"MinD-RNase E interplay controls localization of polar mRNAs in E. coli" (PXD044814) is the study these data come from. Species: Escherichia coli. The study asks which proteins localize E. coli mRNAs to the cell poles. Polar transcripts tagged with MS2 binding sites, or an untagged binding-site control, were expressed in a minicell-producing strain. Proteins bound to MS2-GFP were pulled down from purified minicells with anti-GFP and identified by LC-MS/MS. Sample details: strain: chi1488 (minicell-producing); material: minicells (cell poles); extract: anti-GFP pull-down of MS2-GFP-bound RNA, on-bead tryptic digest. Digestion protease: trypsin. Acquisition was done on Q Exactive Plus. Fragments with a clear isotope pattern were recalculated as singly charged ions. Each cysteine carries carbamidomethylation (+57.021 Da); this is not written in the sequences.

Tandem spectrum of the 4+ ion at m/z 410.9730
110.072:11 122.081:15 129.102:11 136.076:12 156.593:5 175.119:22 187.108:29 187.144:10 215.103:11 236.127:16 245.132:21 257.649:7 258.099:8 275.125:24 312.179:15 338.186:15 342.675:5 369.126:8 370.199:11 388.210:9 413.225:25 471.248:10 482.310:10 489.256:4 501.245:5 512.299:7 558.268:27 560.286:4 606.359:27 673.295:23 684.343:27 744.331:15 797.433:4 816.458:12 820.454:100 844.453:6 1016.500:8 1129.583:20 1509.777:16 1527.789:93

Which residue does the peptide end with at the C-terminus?
Arginine, written R.

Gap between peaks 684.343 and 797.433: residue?
Subtraction gives 113.090, which matches the residue mass of leucine or isoleucine (L/I) (113.084).

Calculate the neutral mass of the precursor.
M = (m/z − 1.00728) × 4 = 1639.863 Da.

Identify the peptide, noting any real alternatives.
LSERKETLGDVTHR [0.99]

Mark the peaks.
y13 (1527.789) | y6 (684.343) | y3 (413.225) | y1 (175.119) | b10 (1129.583) | y13-H2O (1509.777) | y2 (312.179) | a7 (816.458) | Imm-H (110.072) | y4 (512.299) | b7 (844.453) | y6^2 (342.675) | y2^2 (156.593) | y7 (797.433)

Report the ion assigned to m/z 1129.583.
Ion b10 is the peak at m/z 1129.583: the first 10 residues (LSERKETLGD), charge 1+.

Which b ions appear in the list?
b7 and b10.